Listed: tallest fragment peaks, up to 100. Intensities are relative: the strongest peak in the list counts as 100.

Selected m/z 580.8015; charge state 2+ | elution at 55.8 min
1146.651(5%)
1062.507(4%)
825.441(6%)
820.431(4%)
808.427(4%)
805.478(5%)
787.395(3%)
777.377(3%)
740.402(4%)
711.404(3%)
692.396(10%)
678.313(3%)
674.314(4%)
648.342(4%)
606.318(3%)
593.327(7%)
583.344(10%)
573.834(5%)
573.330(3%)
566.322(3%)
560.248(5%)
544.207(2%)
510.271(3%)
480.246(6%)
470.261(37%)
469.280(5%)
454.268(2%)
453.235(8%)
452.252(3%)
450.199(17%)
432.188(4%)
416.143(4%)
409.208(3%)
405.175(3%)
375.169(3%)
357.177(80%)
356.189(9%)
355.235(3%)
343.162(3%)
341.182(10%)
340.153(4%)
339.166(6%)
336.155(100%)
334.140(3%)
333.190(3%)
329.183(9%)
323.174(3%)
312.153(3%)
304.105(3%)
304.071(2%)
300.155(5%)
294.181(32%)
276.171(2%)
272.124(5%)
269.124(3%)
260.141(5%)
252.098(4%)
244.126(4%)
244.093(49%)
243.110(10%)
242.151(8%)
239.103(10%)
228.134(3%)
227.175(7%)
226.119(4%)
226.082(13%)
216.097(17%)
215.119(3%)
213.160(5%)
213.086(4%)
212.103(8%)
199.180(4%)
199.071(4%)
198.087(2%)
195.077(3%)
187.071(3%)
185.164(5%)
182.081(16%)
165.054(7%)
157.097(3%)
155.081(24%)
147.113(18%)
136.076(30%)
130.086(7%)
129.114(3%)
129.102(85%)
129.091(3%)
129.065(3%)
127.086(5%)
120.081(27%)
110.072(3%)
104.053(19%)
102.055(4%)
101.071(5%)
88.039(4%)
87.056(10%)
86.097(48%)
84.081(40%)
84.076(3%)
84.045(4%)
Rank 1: NELLIQNPGY
Confidence: 0.99
Modified residues: none
Formula: C52H81N13O17
Precursor mass error: +1.0 ppm
Cleavages seen: 8 of 9
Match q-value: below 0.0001
Observed mass: 1159.588 Da
Peak identities:
- y1, 182.081
- y2, 239.103
- y3, 336.155
- y4, 450.199
- b2, 244.093
- b3, 357.177
- b4, 470.261
- b5, 583.344
- b6, 711.404
- b7, 825.441
- y4-H2O, 432.188
- y6-NH3, 674.314
- y7-NH3, 787.395
- b2-H2O, 226.082
- b3-H2O, 339.166
- b3-NH3, 340.153
- b4-H2O, 452.252
- b4-NH3, 453.235
- b5-NH3, 566.322
- b7-NH3, 808.427
- a1, 87.056
- a2, 216.097
- a3, 329.183
- int(PG-CO), 127.086
- int(PG), 155.081
- int(LL-CO), 199.180
- int(NP), 212.103
- int(LL), 227.175
- int(IQ), 242.151
- int(QN), 243.110
- int(NPG), 269.124
- int(LIQ), 355.235
- int(LIQN), 469.280
- imm. E-H2O, 84.045
- imm. L/I, 86.097
- imm. Q, 101.071
- imm. E, 102.055
- imm. Y, 136.076
Likely interfering peptide: MKDAFPDKLVLADFK [z=3] - y1 147.113, b2 260.141, y2 294.181, b3 375.169, y3 409.208, y4 480.246, y5 593.327, y6 692.396, y7 805.478

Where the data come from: In terms of species, the sample is from Maribacter sp. MAR_2009_72. Recorded for this sample: strain: MAR_2009_72 (DSM 29384); material: cells; medium: HaHa_100V with 0.3 g/L casamino acids; treatment: galactose; dose: 2 g/L; time: harvest at OD600 0.25. Proteins were digested with trypsin. Peptides were fragmented with HCD and the spectra were recorded on Q Exactive HF.